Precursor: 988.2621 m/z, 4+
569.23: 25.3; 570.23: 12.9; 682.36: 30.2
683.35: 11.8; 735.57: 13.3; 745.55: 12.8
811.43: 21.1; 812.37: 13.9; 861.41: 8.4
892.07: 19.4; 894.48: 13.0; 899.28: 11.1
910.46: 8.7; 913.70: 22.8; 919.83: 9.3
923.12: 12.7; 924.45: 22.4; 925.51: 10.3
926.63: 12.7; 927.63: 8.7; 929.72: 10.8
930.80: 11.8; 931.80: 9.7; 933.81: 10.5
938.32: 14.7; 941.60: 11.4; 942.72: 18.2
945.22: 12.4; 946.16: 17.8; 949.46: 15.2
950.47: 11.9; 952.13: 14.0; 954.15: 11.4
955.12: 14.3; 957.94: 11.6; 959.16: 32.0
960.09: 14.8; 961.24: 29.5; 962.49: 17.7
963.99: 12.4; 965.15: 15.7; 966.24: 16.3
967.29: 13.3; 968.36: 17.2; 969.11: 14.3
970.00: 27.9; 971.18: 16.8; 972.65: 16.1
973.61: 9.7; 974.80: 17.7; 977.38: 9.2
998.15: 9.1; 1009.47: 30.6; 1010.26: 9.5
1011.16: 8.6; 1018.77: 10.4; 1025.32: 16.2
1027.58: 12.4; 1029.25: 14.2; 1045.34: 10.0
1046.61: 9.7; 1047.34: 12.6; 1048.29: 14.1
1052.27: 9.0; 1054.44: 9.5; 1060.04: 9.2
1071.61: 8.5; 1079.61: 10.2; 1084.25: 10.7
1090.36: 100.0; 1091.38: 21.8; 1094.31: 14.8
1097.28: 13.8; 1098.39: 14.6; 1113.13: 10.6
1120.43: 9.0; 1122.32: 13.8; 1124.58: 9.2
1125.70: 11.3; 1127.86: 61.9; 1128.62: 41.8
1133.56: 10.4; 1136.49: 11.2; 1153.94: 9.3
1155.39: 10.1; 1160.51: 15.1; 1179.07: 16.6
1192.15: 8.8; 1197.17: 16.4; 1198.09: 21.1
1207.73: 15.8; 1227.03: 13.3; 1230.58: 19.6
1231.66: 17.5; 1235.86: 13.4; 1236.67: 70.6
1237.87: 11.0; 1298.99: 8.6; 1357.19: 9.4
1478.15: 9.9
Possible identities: {"IFVGGLNPEATEEKIREYFGQFGEIEAIELPIDPK with an M+1 precursor": "moderate", "IFVGGLNPEATEEKIREYFGQ(deam)FGEIEAIELPIDPK": "very low"}
Protein: Heterogeneous nuclear ribonucleoprotein A/B (Hnrnpab, Q99020); Measured neutral mass: 3949.019 Da (M+1 peak)
Peak assignments for the first candidate: 569.23 [y5+], 682.36 [y6+], 683.35 [y6+ 13C], 811.43 [y7+], 812.37 [y7+ 13C], 924.45 [y8+], 925.51 [y8+ 13C], 942.72 [b17++ or b25+++], 952.13 [y17++], 1009.47 [b27+++], 1090.36 [b29+++], 1124.58 [y10+], 1127.86 [b30+++]

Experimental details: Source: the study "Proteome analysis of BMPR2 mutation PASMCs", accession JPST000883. Biological source: Mus musculus. Sample details: material: pulmonary artery smooth muscle cells; treatment: hypoxia. Digestion of the proteins employed trypsin. Spectra from Orbitrap Fusion ETD. The fragment scans are low resolution (about ±0.5 m/z).